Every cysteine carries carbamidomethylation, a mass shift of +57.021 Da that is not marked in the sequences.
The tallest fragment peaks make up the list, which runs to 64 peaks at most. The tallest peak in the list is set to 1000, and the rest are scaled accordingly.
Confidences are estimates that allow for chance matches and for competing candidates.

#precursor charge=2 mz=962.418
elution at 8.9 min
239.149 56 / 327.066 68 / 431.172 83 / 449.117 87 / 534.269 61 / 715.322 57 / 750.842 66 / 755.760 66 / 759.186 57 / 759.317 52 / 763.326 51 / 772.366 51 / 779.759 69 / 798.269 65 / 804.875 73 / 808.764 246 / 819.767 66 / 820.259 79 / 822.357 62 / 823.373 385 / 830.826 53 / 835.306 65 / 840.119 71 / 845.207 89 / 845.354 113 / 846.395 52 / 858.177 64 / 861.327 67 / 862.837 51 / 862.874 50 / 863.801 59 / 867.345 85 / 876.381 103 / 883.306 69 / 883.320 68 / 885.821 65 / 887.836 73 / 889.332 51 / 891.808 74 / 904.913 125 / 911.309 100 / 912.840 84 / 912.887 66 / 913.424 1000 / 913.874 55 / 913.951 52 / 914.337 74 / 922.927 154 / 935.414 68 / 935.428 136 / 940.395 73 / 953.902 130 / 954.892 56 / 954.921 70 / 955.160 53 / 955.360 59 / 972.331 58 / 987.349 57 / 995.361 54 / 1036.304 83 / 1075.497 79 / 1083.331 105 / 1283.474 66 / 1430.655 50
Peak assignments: y6+ = 534.27; y12+ = 876.38; y18++ = 715.32; y19++ +A = 750.84; b7+ = 763.33; b2-H2O+ = 239.15; b18-NH3++ = 759.32; precursor-H3PO4++ = 913.42; precursor-NH3++ = 953.90
Peptide matches:
1. KQS(ph)AGPNSPTGGGGGGGSGGTR (confidence 0.25)
2. KQSAGPNS(ph)PTGGGGGGGSGGTR (confidence 0.25)
3. KQSAGPNSPT(ph)GGGGGGGSGGTR (confidence 0.05)
Precursor neutral mass: 1922.821 Da

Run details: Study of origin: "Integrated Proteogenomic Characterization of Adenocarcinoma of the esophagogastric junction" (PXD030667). The origin of the sample is Homo sapiens. Protease used: trypsin. Instrument used: autoflex.